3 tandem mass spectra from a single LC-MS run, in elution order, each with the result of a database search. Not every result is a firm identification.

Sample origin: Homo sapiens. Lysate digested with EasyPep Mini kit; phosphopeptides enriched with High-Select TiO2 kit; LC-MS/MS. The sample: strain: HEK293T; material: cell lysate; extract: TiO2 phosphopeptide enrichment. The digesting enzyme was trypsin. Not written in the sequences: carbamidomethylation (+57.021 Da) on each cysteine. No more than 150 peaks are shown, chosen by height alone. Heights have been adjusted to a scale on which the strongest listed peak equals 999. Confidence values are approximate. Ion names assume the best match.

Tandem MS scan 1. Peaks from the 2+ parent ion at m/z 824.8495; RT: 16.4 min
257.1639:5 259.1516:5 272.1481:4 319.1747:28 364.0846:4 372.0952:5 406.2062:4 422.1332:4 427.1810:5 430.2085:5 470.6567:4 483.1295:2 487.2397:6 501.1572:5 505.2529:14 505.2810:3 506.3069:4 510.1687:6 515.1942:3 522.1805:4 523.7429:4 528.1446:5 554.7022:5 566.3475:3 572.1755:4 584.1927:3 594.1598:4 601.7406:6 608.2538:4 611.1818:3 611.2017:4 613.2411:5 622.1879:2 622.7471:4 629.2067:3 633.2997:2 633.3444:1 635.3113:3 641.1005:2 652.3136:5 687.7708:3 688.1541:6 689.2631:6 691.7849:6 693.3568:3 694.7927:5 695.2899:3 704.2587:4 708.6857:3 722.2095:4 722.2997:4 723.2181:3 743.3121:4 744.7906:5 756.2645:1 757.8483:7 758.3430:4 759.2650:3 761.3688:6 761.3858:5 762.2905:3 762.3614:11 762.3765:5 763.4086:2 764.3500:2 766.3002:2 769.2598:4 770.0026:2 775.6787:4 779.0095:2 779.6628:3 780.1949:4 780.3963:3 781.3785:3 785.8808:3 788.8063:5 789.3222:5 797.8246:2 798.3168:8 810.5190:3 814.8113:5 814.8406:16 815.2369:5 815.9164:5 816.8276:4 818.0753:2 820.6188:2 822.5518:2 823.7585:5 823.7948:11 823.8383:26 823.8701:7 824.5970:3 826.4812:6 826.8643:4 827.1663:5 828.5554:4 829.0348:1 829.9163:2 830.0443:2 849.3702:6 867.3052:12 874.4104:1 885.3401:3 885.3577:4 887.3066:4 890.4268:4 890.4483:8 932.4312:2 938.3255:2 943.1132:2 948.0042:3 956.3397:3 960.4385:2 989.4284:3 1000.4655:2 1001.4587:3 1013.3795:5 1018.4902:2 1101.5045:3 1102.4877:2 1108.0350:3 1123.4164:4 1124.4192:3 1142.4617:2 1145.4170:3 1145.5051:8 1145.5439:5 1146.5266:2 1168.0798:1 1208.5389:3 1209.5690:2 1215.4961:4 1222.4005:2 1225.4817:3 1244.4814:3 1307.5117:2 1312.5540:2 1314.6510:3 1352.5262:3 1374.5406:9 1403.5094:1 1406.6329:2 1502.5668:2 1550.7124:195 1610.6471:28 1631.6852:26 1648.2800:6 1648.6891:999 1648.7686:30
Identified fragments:
1648.6891 precursor
1374.5406 b12
1145.5051 b11-98
601.7406 y10-17(2+)
430.2085 b4
613.2411 b11-18(2+)
789.3222 b7
406.2062 y3
505.2810 y4
1208.5389 y11-98
687.7708 b12(2+)
1225.4817 b11-18
1502.5668 b13
Top candidate: RDASEETSTS(ph)VMQK - 15% / RDASEETS(ph)TSVMQK - 15% / RDAS(ph)EETSTSVMQK - 10% / RDASEET(ph)STSVMQK - 10%

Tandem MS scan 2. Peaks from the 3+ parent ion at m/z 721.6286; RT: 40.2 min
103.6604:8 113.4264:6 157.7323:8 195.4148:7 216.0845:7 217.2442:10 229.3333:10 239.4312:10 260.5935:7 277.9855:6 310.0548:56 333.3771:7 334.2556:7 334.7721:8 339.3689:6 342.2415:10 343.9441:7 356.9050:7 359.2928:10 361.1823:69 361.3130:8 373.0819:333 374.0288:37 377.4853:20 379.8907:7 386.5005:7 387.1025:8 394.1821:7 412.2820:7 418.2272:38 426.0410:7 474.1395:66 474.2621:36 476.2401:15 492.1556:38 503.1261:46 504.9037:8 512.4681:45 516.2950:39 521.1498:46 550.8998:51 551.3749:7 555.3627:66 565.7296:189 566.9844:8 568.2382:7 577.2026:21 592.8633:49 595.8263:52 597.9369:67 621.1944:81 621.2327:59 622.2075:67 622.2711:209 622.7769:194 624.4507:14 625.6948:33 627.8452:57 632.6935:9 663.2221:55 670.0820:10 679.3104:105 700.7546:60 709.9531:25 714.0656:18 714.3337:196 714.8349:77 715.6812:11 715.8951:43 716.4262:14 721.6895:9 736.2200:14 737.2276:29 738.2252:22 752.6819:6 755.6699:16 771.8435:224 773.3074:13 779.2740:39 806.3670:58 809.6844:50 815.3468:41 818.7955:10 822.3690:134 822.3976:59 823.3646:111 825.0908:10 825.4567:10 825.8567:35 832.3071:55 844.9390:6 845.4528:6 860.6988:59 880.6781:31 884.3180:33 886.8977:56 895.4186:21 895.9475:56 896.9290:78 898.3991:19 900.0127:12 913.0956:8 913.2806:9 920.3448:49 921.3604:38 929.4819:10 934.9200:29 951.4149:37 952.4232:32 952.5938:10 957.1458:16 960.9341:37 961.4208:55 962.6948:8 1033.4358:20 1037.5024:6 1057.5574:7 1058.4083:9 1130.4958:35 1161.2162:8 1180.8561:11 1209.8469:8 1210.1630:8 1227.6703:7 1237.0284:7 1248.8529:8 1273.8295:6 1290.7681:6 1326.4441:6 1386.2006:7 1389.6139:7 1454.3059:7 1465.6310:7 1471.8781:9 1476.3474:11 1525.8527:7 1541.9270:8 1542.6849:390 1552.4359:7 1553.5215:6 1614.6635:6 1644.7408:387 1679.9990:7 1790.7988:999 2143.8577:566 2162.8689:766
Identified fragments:
1790.7988 y15
2162.8689 precursor
1542.6849 y13
373.0819 b2
771.8435 y13(2+)
622.2711 y10(2+)
714.3337 y12(2+)
622.7769 y10(2+) 13C
565.7296 y9(2+)
822.3690 y14(2+)
621.1944 b4
714.8349 y12(2+) 13C
361.1823 y3
886.8977 y15-18(2+)
920.3448 b7
815.3468 y7-18
492.1556 a3
951.4149 y16-18(2+)
474.2621 y4
1033.4358 b8
736.2200 b5
Top candidate: Y(ph)EFTDALLCHDDELEGR - 99%
Chemical formula: C89H132N23O36PS; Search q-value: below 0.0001; Source protein: Prolyl 3-hydroxylase OGFOD1 (OGFOD1, Q8N543); Protein's organism: Homo sapiens; Order not fixed by the main ion series: Y1-E2, A6-L7, C9-E13, E15-R17

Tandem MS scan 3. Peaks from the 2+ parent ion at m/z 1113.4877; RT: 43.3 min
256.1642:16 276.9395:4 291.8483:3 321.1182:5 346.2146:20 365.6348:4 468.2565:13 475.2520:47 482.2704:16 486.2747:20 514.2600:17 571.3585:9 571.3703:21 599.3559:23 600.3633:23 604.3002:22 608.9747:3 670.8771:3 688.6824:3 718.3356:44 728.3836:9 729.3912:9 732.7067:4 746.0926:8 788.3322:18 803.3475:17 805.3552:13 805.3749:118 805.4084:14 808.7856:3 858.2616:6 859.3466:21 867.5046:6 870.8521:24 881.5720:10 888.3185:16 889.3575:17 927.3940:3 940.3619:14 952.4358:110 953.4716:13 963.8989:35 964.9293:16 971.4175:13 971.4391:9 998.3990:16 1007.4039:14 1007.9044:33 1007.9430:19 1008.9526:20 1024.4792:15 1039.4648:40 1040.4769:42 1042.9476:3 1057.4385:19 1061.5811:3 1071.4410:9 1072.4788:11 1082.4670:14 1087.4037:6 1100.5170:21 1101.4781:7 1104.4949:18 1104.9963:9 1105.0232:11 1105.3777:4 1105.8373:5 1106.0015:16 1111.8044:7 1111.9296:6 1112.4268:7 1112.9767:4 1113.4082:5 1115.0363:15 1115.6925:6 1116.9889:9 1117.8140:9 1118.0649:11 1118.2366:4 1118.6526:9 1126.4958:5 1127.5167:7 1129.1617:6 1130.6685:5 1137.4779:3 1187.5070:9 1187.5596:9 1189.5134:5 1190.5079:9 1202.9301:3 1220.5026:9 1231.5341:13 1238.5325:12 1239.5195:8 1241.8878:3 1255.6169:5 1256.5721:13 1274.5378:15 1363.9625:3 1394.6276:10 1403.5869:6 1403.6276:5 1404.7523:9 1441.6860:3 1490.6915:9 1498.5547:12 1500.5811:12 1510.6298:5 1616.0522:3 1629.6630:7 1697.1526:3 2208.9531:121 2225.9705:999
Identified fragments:
2225.9705 precursor
805.3749 y7
952.4358 y8
475.2520 y4
718.3356 y6
1040.4769 y9 13C
1039.4648 y9
963.8989 y15(2+)
1007.9044 y16(2+) 13C
870.8521 y14(2+)
599.3559 b5
604.3002 y5
486.2747 b4
346.2146 y3
788.3322 y7-17
1104.4949 precursor-18(2+)
998.3990 y16-18(2+)
1274.5378 b10
1007.4039 y16(2+)
1082.4670 b8-18
468.2565 b4-18
971.4175 b7
1498.5547 y12
1238.5325 y11-17
571.3585 a5
1104.9963 precursor-18(2+) 13C
1187.5070 b9
1403.5869 b11-18
1126.4958 y10
Top candidate: IVSWLEY(ph)ESSFSNEEAQK - 98%
Chemical formula: C96H141N22O37P; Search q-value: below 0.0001; Source protein: Peptidyl-prolyl cis-trans isomerase FKBP4 (FKBP4, Q02790); Protein's organism: Homo sapiens; Order not fixed by the main ion series: I1-V2, A16-K18